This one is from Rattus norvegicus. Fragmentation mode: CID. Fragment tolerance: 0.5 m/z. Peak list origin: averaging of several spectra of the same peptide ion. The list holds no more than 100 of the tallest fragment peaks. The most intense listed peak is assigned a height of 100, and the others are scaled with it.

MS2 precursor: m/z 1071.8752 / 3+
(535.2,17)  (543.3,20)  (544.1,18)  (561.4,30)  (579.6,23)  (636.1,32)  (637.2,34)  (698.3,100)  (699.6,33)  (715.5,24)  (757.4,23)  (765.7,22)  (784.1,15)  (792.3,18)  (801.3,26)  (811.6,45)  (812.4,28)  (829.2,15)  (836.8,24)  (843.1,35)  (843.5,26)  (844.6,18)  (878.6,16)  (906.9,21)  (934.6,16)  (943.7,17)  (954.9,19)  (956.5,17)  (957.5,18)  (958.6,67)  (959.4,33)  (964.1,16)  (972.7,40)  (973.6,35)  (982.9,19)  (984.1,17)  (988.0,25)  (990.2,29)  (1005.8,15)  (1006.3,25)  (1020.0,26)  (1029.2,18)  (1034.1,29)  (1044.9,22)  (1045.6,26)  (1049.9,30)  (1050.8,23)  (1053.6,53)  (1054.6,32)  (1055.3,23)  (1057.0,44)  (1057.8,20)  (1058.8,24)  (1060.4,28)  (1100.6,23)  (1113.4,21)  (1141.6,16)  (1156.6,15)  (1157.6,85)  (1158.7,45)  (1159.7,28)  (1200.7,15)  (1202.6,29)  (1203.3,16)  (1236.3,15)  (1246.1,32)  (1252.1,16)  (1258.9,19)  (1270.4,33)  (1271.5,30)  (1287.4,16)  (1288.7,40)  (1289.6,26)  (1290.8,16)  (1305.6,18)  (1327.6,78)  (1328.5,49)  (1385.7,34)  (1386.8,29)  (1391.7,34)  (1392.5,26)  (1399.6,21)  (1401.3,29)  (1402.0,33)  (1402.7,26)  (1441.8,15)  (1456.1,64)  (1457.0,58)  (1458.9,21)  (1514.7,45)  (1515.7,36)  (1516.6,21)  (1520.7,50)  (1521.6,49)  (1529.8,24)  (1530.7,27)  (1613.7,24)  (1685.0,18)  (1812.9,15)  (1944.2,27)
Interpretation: RGIQFLQEQGMLGAAVEDIAQFLHQEER
Match confidence: 0.99
Other contenders: none
Formula: C140H221N41O44S
From protein: Brefeldin A-inhibited guanine nucleotide-exchange protein 2 (Arfgef2, Q7TSU1)
Order taken from the database: R1-L6, E8-Q9, G10-M11, I19-Q21
Annotated peaks: 698.3 is y5, 1157.6 is y9 or b10, 1327.6 is b24 2+, 958.6 is y7, 1456.1 is b26 2+, 1520.7 is b27 2+, 811.6 is y6, 1514.7 is y12, 1288.7 is b11, 972.7 is b18 2+ or b8, 1515.7 is y12 13C, 843.1 is y14 2+, 1391.7 is b25 2+, 1385.7 is y11, 1270.4 is y10, 1402.0 is b12, 959.4 is y7 13C, 1271.5 is y10 13C, 561.4 is y4, 1202.6 is b22 2+, 1386.8 is y11 13C, 812.4 is y6 13C, 1530.7 is b14 13C, 1289.6 is b11 13C, 843.5 is b7, 801.3 is b15 2+, 715.5 is b6, 1529.8 is b14, 1613.7 is y13, 579.6 is b10 2+ or y9 2+, 1100.6 is b9, 765.7 is b14 2+, 906.9 is y16 2+, 1458.9 is b13, 543.3 is y4-H2O, 1258.9 is b23 2+, 1029.2 is y18 2+ or b19 2+, 1685.0 is y14, 844.6 is b7 13C, 878.6 is y15 2+, 1812.9 is y16, 1441.8 is b13-NH3